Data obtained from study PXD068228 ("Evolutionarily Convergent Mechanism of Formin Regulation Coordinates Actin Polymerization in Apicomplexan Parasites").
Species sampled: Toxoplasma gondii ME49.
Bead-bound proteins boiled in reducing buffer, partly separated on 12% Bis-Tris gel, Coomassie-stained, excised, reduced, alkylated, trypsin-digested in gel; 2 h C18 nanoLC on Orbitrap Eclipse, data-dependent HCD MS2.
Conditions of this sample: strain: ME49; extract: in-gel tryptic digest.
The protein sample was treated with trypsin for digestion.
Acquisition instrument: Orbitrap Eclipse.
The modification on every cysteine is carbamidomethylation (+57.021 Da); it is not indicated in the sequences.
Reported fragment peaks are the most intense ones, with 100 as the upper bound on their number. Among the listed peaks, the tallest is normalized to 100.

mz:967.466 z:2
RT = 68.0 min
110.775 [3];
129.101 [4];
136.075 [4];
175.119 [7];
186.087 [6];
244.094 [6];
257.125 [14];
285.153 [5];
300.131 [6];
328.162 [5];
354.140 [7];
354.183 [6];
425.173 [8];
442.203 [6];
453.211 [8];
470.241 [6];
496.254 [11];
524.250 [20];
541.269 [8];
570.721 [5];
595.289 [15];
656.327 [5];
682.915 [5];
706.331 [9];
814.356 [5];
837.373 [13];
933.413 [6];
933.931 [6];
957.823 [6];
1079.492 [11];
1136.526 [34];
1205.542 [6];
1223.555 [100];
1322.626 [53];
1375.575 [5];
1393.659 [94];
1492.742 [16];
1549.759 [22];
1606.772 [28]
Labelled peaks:
175.12  y(1)
186.09  internal AN
257.13  b(3)
300.13  internal NAGG
328.16  b(4)
425.17  b(6)-NH3
442.20  b(6)
524.25  b(7)-NH3
541.27  b(7)
595.29  b(8)-NH3
706.33  y(6)
837.37  y(7)
1079.49  y(9)
1136.53  y(10)
1205.54  y(11)-H2O
1223.56  y(11)
1322.63  y(12)
1393.66  y(13)
1492.74  y(14)
1549.76  y(15)
1606.77  y(16)
Putative peptide: AANAGGVAVSGLEMSQNAMR [very strong, 99%]
Modified residues: none
Intensity explained: 82%
From protein: glutamate dehydrogenase (NADP(+)) (TGME49_293180, A0A125YZM4)
Organism: Toxoplasma gondii
Measured neutral mass: 1932.917 Da
Order not shown by the fragments: A1-N3, L12-E13, S15-M19